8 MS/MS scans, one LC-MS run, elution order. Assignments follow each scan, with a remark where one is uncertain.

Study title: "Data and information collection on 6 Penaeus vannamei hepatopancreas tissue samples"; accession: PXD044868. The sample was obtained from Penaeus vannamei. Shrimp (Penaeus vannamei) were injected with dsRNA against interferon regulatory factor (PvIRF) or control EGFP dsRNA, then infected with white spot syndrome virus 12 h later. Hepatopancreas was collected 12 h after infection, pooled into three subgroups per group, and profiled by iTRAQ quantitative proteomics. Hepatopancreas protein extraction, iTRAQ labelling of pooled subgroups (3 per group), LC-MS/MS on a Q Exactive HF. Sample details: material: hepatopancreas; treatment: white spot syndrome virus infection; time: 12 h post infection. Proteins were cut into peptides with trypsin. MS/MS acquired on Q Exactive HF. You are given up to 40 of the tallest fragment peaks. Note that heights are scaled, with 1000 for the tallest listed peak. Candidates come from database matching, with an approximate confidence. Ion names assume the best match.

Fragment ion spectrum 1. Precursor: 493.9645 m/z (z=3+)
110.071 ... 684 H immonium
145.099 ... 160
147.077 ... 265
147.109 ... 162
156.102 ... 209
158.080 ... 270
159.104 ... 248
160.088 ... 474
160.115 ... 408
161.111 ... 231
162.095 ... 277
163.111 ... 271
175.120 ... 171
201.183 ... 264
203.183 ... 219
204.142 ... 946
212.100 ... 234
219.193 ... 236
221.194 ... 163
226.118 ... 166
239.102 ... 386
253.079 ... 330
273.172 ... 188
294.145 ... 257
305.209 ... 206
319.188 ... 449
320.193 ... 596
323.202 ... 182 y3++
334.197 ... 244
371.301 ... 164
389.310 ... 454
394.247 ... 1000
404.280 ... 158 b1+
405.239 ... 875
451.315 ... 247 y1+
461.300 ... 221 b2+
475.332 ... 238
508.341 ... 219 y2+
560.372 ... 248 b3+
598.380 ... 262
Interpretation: [+304.2054]-VGVFQHGK[+304.2054] (likely)
Observed mass: 1478.872 Da

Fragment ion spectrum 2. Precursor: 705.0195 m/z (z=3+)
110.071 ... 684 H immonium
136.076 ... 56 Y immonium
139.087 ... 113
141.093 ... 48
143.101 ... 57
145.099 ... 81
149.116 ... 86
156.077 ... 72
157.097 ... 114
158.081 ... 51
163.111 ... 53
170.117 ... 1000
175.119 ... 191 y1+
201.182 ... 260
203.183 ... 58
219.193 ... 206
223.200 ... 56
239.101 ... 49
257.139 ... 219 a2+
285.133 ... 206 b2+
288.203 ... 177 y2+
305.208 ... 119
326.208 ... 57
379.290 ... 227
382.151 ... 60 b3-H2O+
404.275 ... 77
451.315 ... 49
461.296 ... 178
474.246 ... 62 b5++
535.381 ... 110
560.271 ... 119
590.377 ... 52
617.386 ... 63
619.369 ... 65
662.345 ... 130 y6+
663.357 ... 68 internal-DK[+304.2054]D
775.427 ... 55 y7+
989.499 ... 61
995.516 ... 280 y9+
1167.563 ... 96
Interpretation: HFDK[+304.2054]DGNGYISSAELR (probable)
Explained intensity: 38%; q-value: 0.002; Observed mass: 2112.037 Da

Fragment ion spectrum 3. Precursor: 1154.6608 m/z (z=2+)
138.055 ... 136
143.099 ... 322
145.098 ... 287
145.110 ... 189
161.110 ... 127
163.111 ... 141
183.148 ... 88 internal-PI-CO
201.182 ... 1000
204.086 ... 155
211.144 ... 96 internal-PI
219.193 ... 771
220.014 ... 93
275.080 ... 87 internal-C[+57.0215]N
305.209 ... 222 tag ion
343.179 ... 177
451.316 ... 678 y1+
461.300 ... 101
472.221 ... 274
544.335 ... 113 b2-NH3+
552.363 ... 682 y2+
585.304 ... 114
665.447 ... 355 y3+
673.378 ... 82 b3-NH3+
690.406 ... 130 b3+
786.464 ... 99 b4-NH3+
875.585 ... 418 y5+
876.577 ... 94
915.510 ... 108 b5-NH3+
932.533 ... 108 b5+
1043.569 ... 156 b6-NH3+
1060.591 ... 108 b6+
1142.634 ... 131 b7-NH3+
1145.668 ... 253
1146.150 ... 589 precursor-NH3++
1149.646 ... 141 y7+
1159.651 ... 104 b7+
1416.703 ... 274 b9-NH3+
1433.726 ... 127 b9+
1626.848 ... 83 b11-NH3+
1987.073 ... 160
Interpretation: QK[+304.2054]EIEQVC[+57.0215]NPIITK[+304.2054] (confident)
Explained intensity: 53%; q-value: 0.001; Observed mass: 2307.307 Da

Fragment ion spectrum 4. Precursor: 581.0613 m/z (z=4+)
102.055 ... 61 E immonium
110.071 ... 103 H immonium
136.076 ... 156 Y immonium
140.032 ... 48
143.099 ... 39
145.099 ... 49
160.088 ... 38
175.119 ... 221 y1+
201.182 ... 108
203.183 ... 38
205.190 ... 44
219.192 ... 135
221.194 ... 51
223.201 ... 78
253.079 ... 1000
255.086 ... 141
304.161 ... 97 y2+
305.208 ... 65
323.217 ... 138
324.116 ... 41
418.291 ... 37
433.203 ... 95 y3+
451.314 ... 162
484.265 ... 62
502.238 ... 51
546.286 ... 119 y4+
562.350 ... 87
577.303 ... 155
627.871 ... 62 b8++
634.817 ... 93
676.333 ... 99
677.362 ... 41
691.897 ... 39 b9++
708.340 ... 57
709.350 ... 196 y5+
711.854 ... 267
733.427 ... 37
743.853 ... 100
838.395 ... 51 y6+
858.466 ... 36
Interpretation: ITLHLK[+304.2054]EDQTEYLEER (confident)
Explained intensity: 27%; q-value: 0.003; Observed mass: 2320.216 Da

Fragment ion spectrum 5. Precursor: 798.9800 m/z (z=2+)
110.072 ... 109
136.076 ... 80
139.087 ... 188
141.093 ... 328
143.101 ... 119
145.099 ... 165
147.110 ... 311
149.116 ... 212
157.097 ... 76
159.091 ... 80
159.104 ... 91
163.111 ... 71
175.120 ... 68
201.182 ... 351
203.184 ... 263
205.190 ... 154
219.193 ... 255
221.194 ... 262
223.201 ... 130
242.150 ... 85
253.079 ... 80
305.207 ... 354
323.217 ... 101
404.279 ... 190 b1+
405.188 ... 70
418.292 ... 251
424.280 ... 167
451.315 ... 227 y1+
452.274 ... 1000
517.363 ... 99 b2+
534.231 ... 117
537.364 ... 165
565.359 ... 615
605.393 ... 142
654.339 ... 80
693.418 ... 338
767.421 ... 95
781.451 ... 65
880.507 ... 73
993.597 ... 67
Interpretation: [+304.2054]-VLINIEC[+57.0215]K[+304.2054] (unlikely)
Observed mass: 1595.945 Da

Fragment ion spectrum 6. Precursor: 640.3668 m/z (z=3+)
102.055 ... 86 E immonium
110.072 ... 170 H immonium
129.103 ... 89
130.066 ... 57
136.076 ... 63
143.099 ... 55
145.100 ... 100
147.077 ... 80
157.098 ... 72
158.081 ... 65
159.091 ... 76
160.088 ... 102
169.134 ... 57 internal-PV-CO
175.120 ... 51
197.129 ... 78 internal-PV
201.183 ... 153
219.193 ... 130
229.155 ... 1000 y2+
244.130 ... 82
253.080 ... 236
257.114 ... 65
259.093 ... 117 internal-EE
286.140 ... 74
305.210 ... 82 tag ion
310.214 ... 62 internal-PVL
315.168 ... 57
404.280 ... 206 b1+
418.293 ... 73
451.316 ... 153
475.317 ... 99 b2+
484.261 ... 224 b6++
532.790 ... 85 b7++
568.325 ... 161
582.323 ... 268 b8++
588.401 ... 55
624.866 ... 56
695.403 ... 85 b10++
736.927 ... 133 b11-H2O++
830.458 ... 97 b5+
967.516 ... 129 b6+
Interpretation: [+304.2054]-VAPEEHPVLLTEAPL (confident)
Explained intensity: 59%; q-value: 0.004; Observed mass: 1918.079 Da

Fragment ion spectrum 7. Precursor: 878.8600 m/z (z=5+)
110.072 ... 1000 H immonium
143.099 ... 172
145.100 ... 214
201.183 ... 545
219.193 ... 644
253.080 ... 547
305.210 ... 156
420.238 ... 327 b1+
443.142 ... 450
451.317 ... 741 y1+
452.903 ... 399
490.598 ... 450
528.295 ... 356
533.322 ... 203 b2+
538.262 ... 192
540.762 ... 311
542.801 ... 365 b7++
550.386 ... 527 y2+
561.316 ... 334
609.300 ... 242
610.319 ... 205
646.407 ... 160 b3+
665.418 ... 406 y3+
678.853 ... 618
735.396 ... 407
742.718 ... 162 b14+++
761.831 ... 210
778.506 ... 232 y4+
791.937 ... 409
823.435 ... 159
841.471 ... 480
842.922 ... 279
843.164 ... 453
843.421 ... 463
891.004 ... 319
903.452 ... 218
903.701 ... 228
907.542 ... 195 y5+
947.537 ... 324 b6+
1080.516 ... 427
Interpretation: [+304.2054]-DIITAEHFNSMK[+304.2054]DDSIVC[+57.0215]NIGHFDIEIDVK[+304.2054] isolated at M+2 (likely); else [+304.2054]-DIITAEHFN[+0.9840]SMK[+304.2054]DDSIVC[+57.0215]NIGHFDIEIDVK[+304.2054] isolated at M+1 (unlikely); else [+304.2054]-DIITAEHFNSMK[+304.2054]DDSIVC[+57.0215]N[+0.9840]IGHFDIEIDVK[+304.2054] isolated at M+1 (unlikely)
Either deamidation, or the instrument picked a heavier isotope.
Observed mass: 4389.264 Da (M+2 peak)

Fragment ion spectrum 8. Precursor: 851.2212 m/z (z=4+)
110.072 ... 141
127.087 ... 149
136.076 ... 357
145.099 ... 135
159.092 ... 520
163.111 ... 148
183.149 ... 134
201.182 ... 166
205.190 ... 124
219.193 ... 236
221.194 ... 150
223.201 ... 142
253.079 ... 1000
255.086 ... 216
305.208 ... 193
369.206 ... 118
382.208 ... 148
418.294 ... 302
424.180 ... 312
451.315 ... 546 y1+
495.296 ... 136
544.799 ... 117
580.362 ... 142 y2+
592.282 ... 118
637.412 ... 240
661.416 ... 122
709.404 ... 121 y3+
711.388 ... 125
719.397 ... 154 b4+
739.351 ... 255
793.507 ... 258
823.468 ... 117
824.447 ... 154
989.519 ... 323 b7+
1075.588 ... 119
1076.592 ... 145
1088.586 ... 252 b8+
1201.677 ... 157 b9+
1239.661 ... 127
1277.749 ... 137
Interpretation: [+304.2054]-AN[+0.9840]LDVGNVIPIGNLPEGTIIC[+57.0215]NLEEK[+304.2054] (likely); else [+304.2054]-ANLDVGN[+0.9840]VIPIGNLPEGTIIC[+57.0215]NLEEK[+304.2054] (unlikely)
The doubt is over which residue is modified.
Observed mass: 3400.856 Da